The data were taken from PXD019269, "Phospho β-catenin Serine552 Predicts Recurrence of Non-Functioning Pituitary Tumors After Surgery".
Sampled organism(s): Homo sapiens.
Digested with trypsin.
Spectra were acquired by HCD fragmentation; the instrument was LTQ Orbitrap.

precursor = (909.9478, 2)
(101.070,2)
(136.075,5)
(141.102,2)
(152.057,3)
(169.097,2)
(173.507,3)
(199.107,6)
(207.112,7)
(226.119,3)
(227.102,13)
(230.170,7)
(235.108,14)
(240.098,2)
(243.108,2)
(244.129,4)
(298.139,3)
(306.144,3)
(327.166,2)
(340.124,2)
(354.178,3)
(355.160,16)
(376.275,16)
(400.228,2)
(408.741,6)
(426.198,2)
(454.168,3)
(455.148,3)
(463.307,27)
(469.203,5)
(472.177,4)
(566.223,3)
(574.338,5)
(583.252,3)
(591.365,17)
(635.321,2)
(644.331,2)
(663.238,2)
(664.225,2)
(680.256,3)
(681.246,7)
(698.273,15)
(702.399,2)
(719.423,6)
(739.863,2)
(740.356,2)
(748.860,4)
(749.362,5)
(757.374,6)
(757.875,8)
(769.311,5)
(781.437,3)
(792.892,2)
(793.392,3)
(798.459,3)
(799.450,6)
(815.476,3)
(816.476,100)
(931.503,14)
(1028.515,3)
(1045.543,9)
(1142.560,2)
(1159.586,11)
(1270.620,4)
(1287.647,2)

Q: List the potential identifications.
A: YAAPEQNNDPQQSK[+229.1629]
Certainty: 99%

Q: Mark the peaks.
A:
101.070,Imm-Q
136.075,Imm-Y
141.102,int. AP-CO
169.097,int. AP
199.107,int. PE-CO
207.112,a2
226.119,int. PQ
227.102,int. PE
230.170,tag ion
235.108,b2
243.108,int. QN
298.139,int. APE
306.144,b3
354.178,int. PQQ
355.160,int. PEQ
376.275,y1
426.198,int. APEQ
463.307,y2
469.203,int. PEQN
472.177,int. QNND
574.338,y3-NH3
591.365,y3
635.321,y9-H2O++
644.331,y9++
698.273,int. PEQNND
702.399,y4-NH3
719.423,y4
748.860,y11-NH3++
749.362,y11-NH3++ 13C
757.374,y11++
757.875,y11++ 13C
792.892,y12++
793.392,y12++ 13C
798.459,y5-H2O
799.450,y5-NH3
816.476,y5
931.503,y6
1028.515,y7-NH3
1045.543,y7
1142.560,y8-NH3
1159.586,y8
1270.620,y9-NH3
1287.647,y9

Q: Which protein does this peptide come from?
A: WD repeat-containing protein 36 (WDR36, Q8NI36), residues 745 to 758.

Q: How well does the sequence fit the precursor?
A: The calculated m/z equals 909.9446; accordingly, the error equals +3.5 ppm.

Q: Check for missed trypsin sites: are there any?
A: None.

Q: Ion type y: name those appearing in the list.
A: y1, y2, y3, y4, y5, y6, y7, y8, y9, y11 and y12.